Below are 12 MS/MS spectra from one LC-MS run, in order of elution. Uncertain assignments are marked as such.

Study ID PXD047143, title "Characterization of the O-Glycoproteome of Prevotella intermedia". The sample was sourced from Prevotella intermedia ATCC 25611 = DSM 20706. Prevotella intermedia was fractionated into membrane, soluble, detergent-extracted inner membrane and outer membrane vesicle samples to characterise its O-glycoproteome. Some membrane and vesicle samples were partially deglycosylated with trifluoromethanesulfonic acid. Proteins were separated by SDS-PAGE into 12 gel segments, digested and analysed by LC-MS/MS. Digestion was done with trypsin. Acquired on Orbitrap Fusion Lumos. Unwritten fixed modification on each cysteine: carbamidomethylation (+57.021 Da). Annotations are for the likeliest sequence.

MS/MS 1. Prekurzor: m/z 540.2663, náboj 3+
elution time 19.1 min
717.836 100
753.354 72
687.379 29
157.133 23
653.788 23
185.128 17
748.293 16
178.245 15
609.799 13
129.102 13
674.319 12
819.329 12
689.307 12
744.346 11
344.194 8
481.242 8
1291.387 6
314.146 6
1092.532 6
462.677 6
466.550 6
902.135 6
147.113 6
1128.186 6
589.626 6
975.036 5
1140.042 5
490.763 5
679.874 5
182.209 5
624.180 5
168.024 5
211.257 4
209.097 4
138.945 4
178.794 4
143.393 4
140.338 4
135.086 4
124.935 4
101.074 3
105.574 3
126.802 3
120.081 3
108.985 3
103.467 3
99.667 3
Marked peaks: {"147.11": "y1+ +K", "687.38": "y6+", "344.19": "y6++", "609.80": "y10++", "674.32": "y11++ +E", "717.84": "y12++ +S", "753.35": "y13++ +A", "185.13": "b2+ +IA", "129.10": "y1-H2O+", "744.35": "y13-H2O++", "157.13": "a2+"}
Proposed peptide: IASEMREDPETGRK
Conf.: high, 90%
Elemental formula: C65H111N21O25S | Intensity explained: 58%

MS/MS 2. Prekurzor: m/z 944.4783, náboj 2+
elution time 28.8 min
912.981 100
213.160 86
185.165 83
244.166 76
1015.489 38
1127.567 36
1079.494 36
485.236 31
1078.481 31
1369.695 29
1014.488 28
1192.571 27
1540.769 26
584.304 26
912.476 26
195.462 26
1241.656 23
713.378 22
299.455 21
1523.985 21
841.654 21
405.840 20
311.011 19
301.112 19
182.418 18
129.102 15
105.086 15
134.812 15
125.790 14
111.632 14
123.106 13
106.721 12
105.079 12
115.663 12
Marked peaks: {"244.17": "y2+ +PK", "713.38": "y6+", "1078.48": "y9+ +M(+15.99)MS", "213.16": "b2+ +VL", "584.30": "b7+", "129.10": "y1-H2O+", "1014.49": "y9-CH4SO+", "1127.57": "y10-CH4SO+", "1540.77": "y15-CH4SO+", "185.17": "a2+", "912.48": "p-CH4SO++", "301.11": "ADGG internal", "1079.49": "y9+ isotope"}
Proposed peptide: VLADGGALIM(+15.99)MSHM(+15.99)GKPK
Conf.: moderate, 65%
Could also be: VLADGGALIMM(+15.99)SHM(+15.99)GKPK (very low, 20%)

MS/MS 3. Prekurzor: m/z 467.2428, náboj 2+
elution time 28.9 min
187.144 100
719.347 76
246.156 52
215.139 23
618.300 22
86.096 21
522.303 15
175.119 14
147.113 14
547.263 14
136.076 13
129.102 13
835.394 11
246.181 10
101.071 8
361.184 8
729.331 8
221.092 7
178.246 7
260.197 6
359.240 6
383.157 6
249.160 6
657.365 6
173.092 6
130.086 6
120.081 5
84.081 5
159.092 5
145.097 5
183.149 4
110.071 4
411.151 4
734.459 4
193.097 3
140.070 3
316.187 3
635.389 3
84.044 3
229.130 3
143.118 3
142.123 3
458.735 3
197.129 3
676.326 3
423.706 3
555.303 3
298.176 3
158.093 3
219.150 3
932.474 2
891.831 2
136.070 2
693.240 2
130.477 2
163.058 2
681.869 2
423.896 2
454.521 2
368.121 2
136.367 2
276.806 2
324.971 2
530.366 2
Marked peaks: {"175.12": "y1+ +R", "246.16": "y2+ +A", "361.18": "y3+ +D", "547.26": "y4+ +W", "618.30": "y5+ +A", "719.35": "y6+ +T", "215.14": "b2+ +TL", "316.19": "b3+ +T", "158.09": "y1-NH3+", "229.13": "y2-NH3+", "197.13": "b2-H2O+", "298.18": "b3-H2O+", "187.14": "a2+", "458.74": "p-NH3++", "145.10": "TA-CO internal", "173.09": "TA internal", "86.10": "imm L/I", "159.09": "imm W"}
Proposed peptide: TLTAWDAR
Conf.: very high, 99%
Elemental formula: C41H64N12O13 | Intensity explained: 61%

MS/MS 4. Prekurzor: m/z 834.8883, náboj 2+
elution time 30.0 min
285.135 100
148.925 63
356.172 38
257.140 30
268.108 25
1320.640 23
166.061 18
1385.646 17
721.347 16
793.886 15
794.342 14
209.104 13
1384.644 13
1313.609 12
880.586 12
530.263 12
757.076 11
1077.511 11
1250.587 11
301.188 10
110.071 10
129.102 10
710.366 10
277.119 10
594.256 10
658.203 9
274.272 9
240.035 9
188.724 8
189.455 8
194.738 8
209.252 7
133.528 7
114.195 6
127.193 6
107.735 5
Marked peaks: {"594.26": "y5+", "794.34": "y7+ +AE", "1313.61": "y12+", "1384.64": "y13+ +A", "285.14": "b2+ +FH", "356.17": "b3+ +A", "129.10": "y1-H2O+", "277.12": "y2-NH3+", "301.19": "y3-CH4SO+", "1320.64": "y13-CH4SO+", "710.37": "b7-H2O+", "257.14": "a2+", "209.10": "HA internal", "110.07": "imm H", "1385.65": "y13+ isotope"}
Proposed peptide: FHATASLFAENDAM(+15.99)K
Conf.: high, 90%
Elemental formula: C73H109N19O24S | Intensity explained: 53%

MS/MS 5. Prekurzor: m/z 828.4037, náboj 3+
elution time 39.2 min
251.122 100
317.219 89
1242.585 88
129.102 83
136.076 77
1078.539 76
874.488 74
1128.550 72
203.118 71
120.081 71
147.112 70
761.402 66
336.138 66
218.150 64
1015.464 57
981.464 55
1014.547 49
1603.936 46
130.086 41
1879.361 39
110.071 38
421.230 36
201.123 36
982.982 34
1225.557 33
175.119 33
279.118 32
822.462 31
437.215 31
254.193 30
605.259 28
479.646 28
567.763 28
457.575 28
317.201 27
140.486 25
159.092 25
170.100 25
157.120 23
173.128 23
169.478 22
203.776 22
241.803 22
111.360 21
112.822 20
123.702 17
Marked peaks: {"147.11": "y1+ +K", "218.15": "y2+ +A", "317.22": "y3+ +V", "761.40": "y7+", "874.49": "y8+ +L", "1078.54": "y10+ +GM(+15.99)", "279.12": "b2+ +FM", "336.14": "b3+ +G", "1015.46": "b9+", "1128.55": "b10+ +I", "1242.59": "b11+ +N", "129.10": "y1-H2O+", "130.09": "y1-NH3+", "201.12": "y2-NH3+", "1014.55": "y10-CH4SO+", "1225.56": "b11-NH3+", "251.12": "a2+", "437.22": "LAHD internal", "110.07": "imm H", "120.08": "imm F", "136.08": "imm Y"}
Proposed peptide: FMGLAHDKDINYGM(+15.99)LTDEVVAK
Conf.: very high, 99%
Elemental formula: C109H171N27O35S2 | Intensity explained: 63%

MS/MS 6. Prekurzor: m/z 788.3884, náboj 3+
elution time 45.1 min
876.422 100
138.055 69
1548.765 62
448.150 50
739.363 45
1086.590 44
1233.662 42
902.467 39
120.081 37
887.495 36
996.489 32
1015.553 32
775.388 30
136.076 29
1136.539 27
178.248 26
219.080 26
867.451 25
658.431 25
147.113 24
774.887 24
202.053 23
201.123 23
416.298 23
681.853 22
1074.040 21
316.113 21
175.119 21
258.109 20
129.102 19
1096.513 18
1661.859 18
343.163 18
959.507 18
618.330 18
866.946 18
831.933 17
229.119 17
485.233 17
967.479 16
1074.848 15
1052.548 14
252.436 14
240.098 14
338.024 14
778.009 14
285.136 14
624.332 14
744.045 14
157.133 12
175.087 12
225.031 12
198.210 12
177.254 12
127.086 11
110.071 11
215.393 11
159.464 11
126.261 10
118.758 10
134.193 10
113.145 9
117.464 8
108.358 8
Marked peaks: {"147.11": "y1+ +K", "624.33": "y6+", "739.36": "y7+ +D", "967.48": "y9+ +DI", "1096.51": "y10+ +E", "285.14": "b2+ +FH", "996.49": "b9+", "129.10": "y1-H2O+", "201.12": "y2-NH3+", "110.07": "imm H", "120.08": "imm F"}
Proposed peptide: FHIANGQLDLSAEDIDFATSAK
Conf.: high, 90%
Elemental formula: C104H159N27O36 | Intensity explained: 17%
Probable second peptide in the scan: AM(+15.99)NDIAAIGEEFAQNDIELKR, 3+, precursor 788.72. Ions: y1+ 175.12, b2+ 219.08, y3+ 416.30, b4+ 448.15, y7+ 887.50, y8+ 1015.55, y9+ 1086.59, y10+ 1233.66, y13+ 1548.77, y14+ 1661.86

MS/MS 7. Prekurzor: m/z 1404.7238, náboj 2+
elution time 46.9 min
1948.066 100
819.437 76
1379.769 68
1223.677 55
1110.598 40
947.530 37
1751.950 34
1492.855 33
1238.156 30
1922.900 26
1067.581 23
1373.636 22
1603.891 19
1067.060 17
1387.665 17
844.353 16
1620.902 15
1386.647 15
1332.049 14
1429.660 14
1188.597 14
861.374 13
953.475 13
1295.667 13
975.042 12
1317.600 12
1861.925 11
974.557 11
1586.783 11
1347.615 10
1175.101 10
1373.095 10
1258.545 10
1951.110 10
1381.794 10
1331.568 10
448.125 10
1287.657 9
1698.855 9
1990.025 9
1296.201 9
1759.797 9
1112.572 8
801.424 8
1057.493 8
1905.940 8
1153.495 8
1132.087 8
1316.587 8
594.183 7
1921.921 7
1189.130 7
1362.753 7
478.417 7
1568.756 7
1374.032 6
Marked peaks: {"819.44": "y8+", "947.53": "y9+ +K", "1110.60": "y10+ +Y", "1223.68": "y11+ +L", "1379.77": "y13+ +GV", "1492.86": "y14+ +I", "1620.90": "y15+ +Q", "1751.95": "y16+ +M", "1948.07": "y18+ +PV", "1238.16": "y23++", "1295.67": "y24++ +D", "861.37": "b8+", "1057.49": "b10+ +PV", "1316.59": "b12+ +MQ", "1429.66": "b13+ +I", "1698.86": "b16+ +GVL", "1861.93": "b17+ +Y", "1990.03": "b18+ +K", "801.42": "y8-H2O+", "1362.75": "y13-NH3+", "1603.89": "y15-NH3+", "844.35": "b8-NH3+", "1568.76": "b15-NH3+", "1317.60": "b12+ isotope"}
Proposed peptide: FADVNEGQPVMQIGVLYKPNVFAGSK
Conf.: high, 90%
Elemental formula: C128H198N32O37S | Intensity explained: 64%

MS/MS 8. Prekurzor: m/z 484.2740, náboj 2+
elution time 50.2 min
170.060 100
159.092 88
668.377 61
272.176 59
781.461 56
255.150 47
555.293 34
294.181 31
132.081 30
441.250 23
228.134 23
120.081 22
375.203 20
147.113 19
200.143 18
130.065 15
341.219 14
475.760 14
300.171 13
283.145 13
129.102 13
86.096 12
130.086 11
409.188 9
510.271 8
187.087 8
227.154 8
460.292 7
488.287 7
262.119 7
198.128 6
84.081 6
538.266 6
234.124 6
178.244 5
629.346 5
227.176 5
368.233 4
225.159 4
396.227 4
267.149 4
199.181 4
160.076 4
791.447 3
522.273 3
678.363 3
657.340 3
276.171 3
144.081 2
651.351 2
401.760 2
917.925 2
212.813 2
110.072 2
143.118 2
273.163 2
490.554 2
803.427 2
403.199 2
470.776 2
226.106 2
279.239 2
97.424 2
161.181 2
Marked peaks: {"147.11": "y1+ +K", "294.18": "y2+ +F", "441.25": "y3+ +F", "555.29": "y4+ +N", "668.38": "y5+ +I", "781.46": "y6+ +L", "300.17": "b2+ +WL", "129.10": "y1-H2O+", "130.09": "y1-NH3+", "276.17": "y2-H2O+", "538.27": "y4-NH3+", "651.35": "y5-NH3+", "510.27": "b4-NH3+", "657.34": "b5-NH3+", "803.43": "b6-H2O+", "272.18": "a2+", "475.76": "p-NH3++", "199.18": "LI-CO internal", "227.18": "LI internal", "228.13": "IN internal", "234.12": "NF-CO internal", "262.12": "NF internal", "341.22": "LIN internal", "375.20": "INF internal", "409.19": "NFF internal", "488.29": "LINF internal", "522.27": "INFF internal", "84.08": "imm K-NH3", "86.10": "imm L/I", "120.08": "imm F", "159.09": "imm W"}
Proposed peptide: WLINFFK
Conf.: very high, 99%
Elemental formula: C51H70N10O9 | Intensity explained: 65%

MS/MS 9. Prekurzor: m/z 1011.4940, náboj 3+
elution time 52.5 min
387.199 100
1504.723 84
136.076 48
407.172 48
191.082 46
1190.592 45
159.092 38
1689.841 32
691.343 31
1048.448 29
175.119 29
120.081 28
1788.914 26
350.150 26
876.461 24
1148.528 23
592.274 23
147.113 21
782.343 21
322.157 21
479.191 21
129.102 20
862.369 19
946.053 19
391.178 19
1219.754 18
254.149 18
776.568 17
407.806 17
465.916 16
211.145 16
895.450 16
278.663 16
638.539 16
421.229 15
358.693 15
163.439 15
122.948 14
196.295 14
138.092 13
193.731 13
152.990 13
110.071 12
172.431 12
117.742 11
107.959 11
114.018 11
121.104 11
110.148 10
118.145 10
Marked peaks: {"175.12": "y1+ +R", "387.20": "y3+ +PD", "862.37": "y7+", "1048.45": "y8+ +W", "1504.72": "y12+", "1689.84": "y14+ +GK", "1788.91": "y15+ +V", "1190.59": "y20++", "350.15": "b2+ +YW", "407.17": "b3+ +G", "322.16": "a2+", "211.15": "PL internal", "391.18": "WGF internal", "479.19": "PEDH internal", "592.27": "PEDHI internal", "691.34": "PEDHIV internal", "110.07": "imm H", "120.08": "imm F", "136.08": "imm Y", "159.09": "imm W"}
Proposed peptide: YWGFVPEDHIVGKPLFVWWSSDPDR
Conf.: high, 90%
Elemental formula: C147H198N34O37 | Intensity explained: 58%

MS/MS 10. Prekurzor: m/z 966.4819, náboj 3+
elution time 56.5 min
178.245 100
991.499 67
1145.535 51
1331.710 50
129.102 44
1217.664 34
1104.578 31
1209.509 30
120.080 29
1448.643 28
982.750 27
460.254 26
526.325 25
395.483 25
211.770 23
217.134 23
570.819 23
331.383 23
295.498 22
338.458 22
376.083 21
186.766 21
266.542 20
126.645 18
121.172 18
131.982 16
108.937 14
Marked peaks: {"460.25": "y4+", "1209.51": "y10+", "991.50": "b8+", "1104.58": "b9+ +L", "1217.66": "b10+ +I", "1331.71": "b11+ +N", "120.08": "imm F"}
Proposed peptide: FFRPQLSDLINPFLMQDM(+15.99)DIAVDR
Conf.: low, 50%
Could also be: FFRPQLSDLINPFLM(+15.99)QDMDIAVDR (low, 40%)

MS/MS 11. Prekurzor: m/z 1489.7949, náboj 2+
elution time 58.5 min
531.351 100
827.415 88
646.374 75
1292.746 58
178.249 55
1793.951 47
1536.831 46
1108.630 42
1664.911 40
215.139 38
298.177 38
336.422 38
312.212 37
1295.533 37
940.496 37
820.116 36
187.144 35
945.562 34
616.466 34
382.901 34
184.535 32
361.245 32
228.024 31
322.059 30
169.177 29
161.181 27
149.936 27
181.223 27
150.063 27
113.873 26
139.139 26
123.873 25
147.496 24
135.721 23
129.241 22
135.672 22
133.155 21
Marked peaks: {"361.25": "y3+ +TLK", "531.35": "y5+ +GL", "646.37": "y6+ +D", "945.56": "y9+ +SVI", "1108.63": "y10+ +Y", "1292.75": "y12+ +AI", "1664.91": "y15+ +KED", "1793.95": "y16+ +E", "215.14": "b2+ +TL", "298.18": "b3-H2O+", "827.42": "b8-H2O+", "940.50": "b9-H2O+", "187.14": "a2+"}
Proposed peptide: TLTLEDATINIEKEDAIYSVIDGLTLK
Conf.: high, 90%
Elemental formula: C132H220N30O47 | Intensity explained: 48%

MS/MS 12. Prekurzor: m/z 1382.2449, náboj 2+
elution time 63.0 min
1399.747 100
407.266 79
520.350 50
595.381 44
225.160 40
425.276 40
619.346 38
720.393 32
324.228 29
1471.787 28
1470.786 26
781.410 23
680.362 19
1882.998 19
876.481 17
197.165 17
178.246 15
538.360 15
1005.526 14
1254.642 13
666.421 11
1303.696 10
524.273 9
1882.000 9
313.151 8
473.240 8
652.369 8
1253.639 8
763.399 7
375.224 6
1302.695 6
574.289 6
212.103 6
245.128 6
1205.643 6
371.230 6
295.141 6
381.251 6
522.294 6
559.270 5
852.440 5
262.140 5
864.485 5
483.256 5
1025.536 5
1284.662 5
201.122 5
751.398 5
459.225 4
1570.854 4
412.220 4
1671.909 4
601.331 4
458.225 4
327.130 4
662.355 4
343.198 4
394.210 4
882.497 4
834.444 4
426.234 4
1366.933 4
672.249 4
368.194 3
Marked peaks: {"262.14": "y2+ +DK", "375.22": "y3+ +L", "522.29": "y4+ +F", "619.35": "y5+ +P", "720.39": "y6+ +T", "876.48": "y8+ +GV", "1005.53": "y9+ +E", "1205.64": "y11+ +SI", "1302.70": "y12+ +P", "1399.75": "y13+ +P", "1470.79": "y14+ +A", "1882.00": "y18+", "882.50": "b9+", "601.33": "y5-H2O+", "381.25": "b4-H2O+", "864.49": "b9-H2O+", "295.14": "PNT-H2O internal", "313.15": "PNT internal", "327.13": "DPN internal", "371.23": "VTIG internal", "412.22": "PNTV internal", "473.24": "PFLD internal", "483.26": "PNTVA internal", "524.27": "PPSIE internal", "1471.79": "y14+ isotope", "1883.00": "y18+ isotope"}
Proposed peptide: VVVTIGTPDPNTVAPPSIEGVTPFLDK
Conf.: high, 90%
Elemental formula: C126H203N29O40 | Intensity explained: 42%